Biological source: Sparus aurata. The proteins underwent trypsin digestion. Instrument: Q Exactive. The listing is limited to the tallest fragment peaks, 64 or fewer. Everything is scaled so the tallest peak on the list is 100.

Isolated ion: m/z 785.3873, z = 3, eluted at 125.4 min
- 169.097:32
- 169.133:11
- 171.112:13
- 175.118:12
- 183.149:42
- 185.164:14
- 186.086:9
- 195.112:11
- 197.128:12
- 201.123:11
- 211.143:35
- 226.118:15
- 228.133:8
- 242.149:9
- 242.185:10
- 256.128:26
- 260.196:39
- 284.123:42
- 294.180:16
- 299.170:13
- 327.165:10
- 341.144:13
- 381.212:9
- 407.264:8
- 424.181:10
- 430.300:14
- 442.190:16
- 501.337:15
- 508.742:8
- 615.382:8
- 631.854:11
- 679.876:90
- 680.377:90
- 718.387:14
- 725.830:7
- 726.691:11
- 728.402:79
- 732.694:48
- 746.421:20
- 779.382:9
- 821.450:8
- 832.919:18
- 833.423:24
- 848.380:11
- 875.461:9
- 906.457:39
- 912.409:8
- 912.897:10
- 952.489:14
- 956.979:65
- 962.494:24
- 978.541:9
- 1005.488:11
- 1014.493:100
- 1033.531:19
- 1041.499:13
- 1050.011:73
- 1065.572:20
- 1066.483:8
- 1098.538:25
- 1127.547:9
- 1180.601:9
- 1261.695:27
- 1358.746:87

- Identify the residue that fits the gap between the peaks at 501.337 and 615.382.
  For a gap of 114.045, the match is asparagine (N), with residue mass 114.043.

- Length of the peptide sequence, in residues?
  22 residues.

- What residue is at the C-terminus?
  The residue is lysine (K).

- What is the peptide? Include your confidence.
  TGPADTFNDRVFASEMNAGILK (0.99)

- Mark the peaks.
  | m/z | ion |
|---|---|
| 260.196 | y2 |
| 430.300 | y4 |
| 501.337 | y5 |
| 615.382 | y6 |
| 746.421 | y7 |
| 875.461 | y8 |
| 962.494 | y9 |
| 1033.531 | y10 |
| 1180.601 | y11 |
| 718.387 | y13++ |
| 832.919 | y15++ |
| 906.457 | y16++ |
| 956.979 | y17++ |
| 1014.493 | y18++ |
| 1050.011 | y19++ |
| 1098.538 | y20++ |
| 732.694 | y20+++ |
| 256.128 | b3 |
| 327.165 | b4 |
| 442.190 | b5 |
| 242.185 | y2-H2O |
| 1005.488 | y18-H2O++ |
| 1041.499 | y19-NH3++ |
| 424.181 | b5-H2O |
| 228.133 | a3 |
| 299.170 | a4 |
| 779.382 | parent-H2O+++ |
| 226.118 | internal GPA |
| 242.149 | internal AGI |
| 284.123 | internal PAD |
| 341.144 | internal GPAD |
| 833.423 | y15++ 13C |